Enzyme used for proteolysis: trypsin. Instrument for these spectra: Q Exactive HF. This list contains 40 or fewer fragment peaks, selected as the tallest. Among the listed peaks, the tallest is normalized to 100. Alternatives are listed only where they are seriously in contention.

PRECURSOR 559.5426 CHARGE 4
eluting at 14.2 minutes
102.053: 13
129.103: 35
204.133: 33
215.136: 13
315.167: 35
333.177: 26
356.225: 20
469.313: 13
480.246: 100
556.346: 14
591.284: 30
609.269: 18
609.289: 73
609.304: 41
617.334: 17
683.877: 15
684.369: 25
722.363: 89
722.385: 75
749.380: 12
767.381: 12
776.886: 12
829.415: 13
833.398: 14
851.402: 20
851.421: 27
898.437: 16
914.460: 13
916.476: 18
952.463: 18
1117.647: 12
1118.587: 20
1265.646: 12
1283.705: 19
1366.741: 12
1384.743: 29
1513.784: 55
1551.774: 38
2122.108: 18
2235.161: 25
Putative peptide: LKNLSQDDKLQTELEFEGK
Confidence: high
Calculated mass: 2234.1430 Da
Precursor mass error: -0.8 ppm
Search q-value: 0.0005
Observed mass: 2234.141 Da
What each peak is:
  129.10 y1-H2O+
  204.13 y2+
  315.17 y3-H2O+
  333.18 y3+
  356.23 b3+
  469.31 b4+
  480.25 y4+
  556.35 b5+
  591.28 y5-H2O+
  609.29 y5+
  683.88 b12-H2O++
  684.37 b12-NH3++
  722.36 y6+
  767.38 y13-H2O++
  833.40 y7-H2O+
  851.42 y7+
  914.46 b8+
  952.46 y8+
  1283.71 b11+
  1366.74 b12-H2O+
  1384.74 b12+
  1513.78 b13+
  1551.77 y13+
  2235.16 prec+